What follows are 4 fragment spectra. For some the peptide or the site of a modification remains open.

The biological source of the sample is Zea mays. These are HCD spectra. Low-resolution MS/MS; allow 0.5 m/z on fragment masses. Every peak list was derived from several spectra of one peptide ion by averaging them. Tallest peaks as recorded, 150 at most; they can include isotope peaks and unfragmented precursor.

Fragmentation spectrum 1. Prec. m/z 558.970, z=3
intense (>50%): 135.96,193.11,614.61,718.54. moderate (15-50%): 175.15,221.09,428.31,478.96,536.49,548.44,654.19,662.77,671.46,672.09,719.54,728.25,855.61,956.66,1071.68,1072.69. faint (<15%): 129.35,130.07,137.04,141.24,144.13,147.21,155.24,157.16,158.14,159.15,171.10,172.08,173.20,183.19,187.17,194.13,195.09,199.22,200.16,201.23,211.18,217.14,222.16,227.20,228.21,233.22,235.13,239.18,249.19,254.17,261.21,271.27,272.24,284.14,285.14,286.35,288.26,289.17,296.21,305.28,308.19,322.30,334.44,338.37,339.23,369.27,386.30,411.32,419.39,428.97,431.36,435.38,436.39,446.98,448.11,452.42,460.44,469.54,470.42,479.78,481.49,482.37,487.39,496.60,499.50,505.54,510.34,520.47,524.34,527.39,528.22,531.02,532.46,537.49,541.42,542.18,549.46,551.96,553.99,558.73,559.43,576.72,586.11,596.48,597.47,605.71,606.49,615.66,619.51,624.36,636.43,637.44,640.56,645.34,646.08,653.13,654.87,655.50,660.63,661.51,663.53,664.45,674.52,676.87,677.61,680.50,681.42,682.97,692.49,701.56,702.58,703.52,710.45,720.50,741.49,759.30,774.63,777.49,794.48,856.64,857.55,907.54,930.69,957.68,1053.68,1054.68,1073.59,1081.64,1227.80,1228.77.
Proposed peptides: {"GYLNGVDTHGILLFR": "99%"}
Mods: none
Interpreted peaks: 135.96 (imm. Y); 175.15 (y(1)); 193.11 (a(2)); 221.09 (b(2)); 322.30 (y(2)); 428.31 (y(7)²⁺); 435.38 (y(3)); 436.39 (y(3) isotope); 478.96 (y(8)²⁺); 536.49 (y(9)²⁺); 548.44 (y(4)); 549.46 (y(4) isotope); 614.61 (y(11)²⁺); 661.51 (y(5)); 671.46 (y(12)²⁺); 718.54 (y(6)); 719.54 (y(6) isotope); 728.25 (y(13)²⁺); 855.61 (y(7)); 856.64 (y(7) isotope); 956.66 (y(8)); 957.68 (y(8) isotope); 1071.68 (y(9)); 1072.69 (y(9) isotope); 1227.80 (y(11)); 1228.77 (y(11) isotope)

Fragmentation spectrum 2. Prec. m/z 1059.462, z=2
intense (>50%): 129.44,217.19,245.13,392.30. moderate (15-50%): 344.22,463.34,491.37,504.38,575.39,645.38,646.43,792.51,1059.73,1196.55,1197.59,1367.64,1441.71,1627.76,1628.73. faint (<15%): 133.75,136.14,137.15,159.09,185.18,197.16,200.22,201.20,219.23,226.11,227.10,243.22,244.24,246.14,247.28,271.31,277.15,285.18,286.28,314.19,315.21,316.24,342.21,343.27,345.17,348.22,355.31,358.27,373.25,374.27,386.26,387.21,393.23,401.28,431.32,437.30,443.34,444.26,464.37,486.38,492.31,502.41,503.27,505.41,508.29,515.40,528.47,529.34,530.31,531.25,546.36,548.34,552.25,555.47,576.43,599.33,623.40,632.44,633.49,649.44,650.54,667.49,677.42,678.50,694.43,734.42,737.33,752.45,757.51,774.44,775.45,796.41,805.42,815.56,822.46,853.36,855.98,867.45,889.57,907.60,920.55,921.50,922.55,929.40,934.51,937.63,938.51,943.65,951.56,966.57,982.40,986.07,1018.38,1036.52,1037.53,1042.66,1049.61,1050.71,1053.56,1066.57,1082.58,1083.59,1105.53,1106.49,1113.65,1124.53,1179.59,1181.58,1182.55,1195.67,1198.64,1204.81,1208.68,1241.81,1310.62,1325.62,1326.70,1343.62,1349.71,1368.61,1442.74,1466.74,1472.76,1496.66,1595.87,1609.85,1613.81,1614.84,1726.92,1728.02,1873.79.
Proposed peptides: {"FPFVWDEDC[Carbamidomethyl]FEAAKDEL": "99%"}
Mods: carbamidomethylation on C9
Interpreted peaks: 159.09 (imm. W); 217.19 (a(2)); 243.22 (y(2)-H2O); 244.24 (y(2)-NH3); 245.13 (b(2)); 358.27 (y(3)-H2O); 374.27 (b(3)-H2O); 392.30 (b(3)); 393.23 (b(3) isotope); 463.34 (a(4)); 486.38 (y(4)-H2O); 491.37 (b(4)); 492.31 (b(4) isotope); 504.38 (y(4)); 505.41 (y(4) isotope); 575.39 (y(5)); 576.43 (y(5) isotope); 599.33 (y(10)²⁺); 646.43 (y(6)); 649.44 (a(5)); 677.42 (b(5)); 678.50 (b(5) isotope); 757.51 (y(7)-H2O); 774.44 (b(6)-H2O); 775.45 (y(7)); 792.51 (b(6)); 921.50 (b(7)); 922.55 (y(8)); 937.63 (y(15)²⁺); 986.07 (y(16)²⁺); 1036.52 (b(8)); 1037.53 (b(8) isotope); 1082.58 (y(9)); 1083.59 (y(9) isotope); 1179.59 (y(10)-H2O); 1196.55 (b(9)); 1197.59 (y(10)); 1198.64 (y(10) isotope); 1325.62 (b(10)-H2O); 1326.70 (y(11)); 1343.62 (b(10)); 1441.71 (y(12)); 1442.74 (y(12) isotope); 1472.76 (b(11)); 1627.76 (y(13)); 1628.73 (y(13) isotope); 1726.92 (y(14)); 1728.02 (y(14) isotope); 1873.79 (y(15))

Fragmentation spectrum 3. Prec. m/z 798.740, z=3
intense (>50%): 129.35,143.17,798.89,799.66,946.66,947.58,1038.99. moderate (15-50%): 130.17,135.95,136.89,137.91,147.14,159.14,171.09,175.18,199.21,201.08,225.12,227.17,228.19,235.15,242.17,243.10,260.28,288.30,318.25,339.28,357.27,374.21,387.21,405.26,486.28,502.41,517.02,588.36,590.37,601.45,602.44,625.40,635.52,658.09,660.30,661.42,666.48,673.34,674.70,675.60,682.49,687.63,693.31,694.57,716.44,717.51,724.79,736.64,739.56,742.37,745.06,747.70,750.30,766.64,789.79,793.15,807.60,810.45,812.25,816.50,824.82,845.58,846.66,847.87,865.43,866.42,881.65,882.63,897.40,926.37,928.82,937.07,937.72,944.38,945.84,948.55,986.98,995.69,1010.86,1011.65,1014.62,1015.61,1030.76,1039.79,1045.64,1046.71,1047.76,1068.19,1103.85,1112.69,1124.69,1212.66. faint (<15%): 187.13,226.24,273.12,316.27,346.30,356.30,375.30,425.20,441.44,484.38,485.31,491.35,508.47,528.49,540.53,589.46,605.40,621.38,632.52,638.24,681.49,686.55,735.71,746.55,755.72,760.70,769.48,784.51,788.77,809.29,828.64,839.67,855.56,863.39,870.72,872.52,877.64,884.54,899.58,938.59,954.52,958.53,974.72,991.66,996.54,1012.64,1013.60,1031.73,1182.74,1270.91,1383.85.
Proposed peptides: {"GLFSVQNHQ[Deamidated]LSHVTEDVQNLK": "50%", "GLFSVQN[Deamidated]HQLSHVTEDVQNLK": "30%", "GLFSVQ[Deamidated]NHQLSHVTEDVQNLK": "15%"}
These differ only in where the modification sits.
Interpreted peaks (top candidate): 143.17 (a(2)); 147.14 (y(1)); 171.09 (b(2)); 260.28 (y(2)); 318.25 (b(3)); 374.21 (y(3)); 405.26 (b(4)); 502.41 (y(4)); 601.45 (y(5)); 632.52 (b(6)); 635.52 (y(11)²⁺); 693.31 (y(18)³⁺); 716.44 (y(6)); 746.55 (b(7)); 824.82 (y(14)²⁺); 845.58 (y(7)); 897.40 (b(16)²⁺); 946.66 (y(8)); 947.58 (y(8) isotope); 995.69 (y(17)²⁺); 1038.99 (y(18)²⁺); 1045.64 (y(9)); 1068.19 (b(19)²⁺); 1112.69 (y(19)²⁺); 1124.69 (b(20)²⁺); 1182.74 (y(10)); 1212.66 (b(11))

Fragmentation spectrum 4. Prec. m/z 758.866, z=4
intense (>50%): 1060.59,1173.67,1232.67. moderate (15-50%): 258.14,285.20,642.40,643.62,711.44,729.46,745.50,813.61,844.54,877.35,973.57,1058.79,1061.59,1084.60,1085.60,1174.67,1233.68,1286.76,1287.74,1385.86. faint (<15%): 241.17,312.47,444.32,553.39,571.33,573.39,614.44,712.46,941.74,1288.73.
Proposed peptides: {"KEEPSASTSSEEQQEVILSEVEDEKPK": "90%"}
Mods: none
Interpreted peaks: 241.17 (b(2)-NH3); 258.14 (b(2)); 553.39 (b(5)-H2O); 571.33 (b(5)); 614.44 (a(6)); 642.40 (b(6)); 711.44 (b(7)-H2O); 712.46 (b(7)-H2O isotope); 729.46 (b(7)); 745.50 (y(6)); 844.54 (y(7)); 941.74 (y(16)-H2O²⁺); 973.57 (y(8)); 1058.79 (y(18)²⁺); 1060.59 (y(9)); 1061.59 (y(9) isotope); 1173.67 (y(10)); 1174.67 (y(10) isotope); 1286.76 (y(11)); 1287.74 (y(11) isotope); 1385.86 (y(12))